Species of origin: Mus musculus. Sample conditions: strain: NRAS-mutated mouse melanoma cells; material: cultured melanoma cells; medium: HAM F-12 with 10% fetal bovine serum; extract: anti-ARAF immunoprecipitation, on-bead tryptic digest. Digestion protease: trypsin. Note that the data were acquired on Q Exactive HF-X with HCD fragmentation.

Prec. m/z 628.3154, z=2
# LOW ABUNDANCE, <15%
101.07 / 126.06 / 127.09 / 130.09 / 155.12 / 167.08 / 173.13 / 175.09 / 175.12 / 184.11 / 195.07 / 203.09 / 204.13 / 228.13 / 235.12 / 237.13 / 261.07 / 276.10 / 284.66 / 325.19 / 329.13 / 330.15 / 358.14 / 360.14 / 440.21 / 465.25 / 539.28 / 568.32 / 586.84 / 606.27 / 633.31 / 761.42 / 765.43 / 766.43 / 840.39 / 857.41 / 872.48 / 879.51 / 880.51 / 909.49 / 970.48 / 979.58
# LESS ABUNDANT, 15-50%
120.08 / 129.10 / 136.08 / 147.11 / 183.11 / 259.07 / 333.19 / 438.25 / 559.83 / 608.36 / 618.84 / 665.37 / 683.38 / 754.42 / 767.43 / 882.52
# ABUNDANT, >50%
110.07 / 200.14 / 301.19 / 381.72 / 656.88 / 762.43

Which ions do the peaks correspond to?
175.12: y1; 568.32: y5; 665.37: y6; 333.19: y6^2; 762.43: y7; 381.72: y7^2; 909.49: y8; 203.09: b2; 329.13: b4-H2O; 175.09: a2; 276.10: int MGS; 101.07: imm Q; 120.08: imm F

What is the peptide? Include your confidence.
AMGSFPPPPQAR
Certainty: 0.99
Probably mixed in: NLPPSGTVSSSGIPPHVKAPVSQPR, 4+, precursor 628.09. Ions: 228.13: b2; 325.19: b3; 683.38: y6; 754.42: y7; 882.52: y8